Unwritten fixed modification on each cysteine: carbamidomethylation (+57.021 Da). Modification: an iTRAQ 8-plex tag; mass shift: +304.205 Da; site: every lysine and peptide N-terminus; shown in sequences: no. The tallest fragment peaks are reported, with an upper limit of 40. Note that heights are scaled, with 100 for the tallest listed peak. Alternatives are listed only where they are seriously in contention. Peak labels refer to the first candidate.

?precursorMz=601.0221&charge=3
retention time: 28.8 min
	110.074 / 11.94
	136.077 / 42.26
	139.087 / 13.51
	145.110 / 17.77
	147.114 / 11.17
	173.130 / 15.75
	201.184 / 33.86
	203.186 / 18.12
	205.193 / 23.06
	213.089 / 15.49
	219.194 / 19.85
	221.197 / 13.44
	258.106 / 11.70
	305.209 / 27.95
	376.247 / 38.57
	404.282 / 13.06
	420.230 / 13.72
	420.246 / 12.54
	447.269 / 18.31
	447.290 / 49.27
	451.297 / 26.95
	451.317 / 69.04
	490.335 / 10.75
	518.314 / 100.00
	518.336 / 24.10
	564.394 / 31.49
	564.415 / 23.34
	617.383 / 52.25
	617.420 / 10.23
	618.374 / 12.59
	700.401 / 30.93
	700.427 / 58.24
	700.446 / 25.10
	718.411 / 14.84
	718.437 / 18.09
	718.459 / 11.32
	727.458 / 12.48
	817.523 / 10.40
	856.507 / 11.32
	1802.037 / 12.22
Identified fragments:
y1 451.317
y2 564.394
y3 727.458
y4 856.507
b1 376.247
b2 447.290
b3 518.314
b4 617.383
b5 718.437
b6 817.523
y4-NH3^2 420.246
b5-H2O 700.427
a3 490.335
internal QE 258.106
imm(Y) 136.077
cleaved tag 305.209
ID: AAAVTVQEYLK
Chance of being right: 99%
Modifications: only the fixed ones
Formula: C68[13C]14H137N19[15N]2O23
Calculated monoisotopic mass: 1800.0607 Da
Error: -9.0 ppm
Bonds covered: 10 of 10
From protein: Villin-1 (VIL1, A0ABI7YPH3)
Organism: Felis catus
Neutral mass: 1800.044 Da

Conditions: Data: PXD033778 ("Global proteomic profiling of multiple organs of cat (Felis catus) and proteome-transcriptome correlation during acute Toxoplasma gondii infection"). Taxonomy: Felis catus. Experimental condition: time: 7 days post-infection. Digestion was done with trypsin. The peptides were measured on TripleTOF 5600.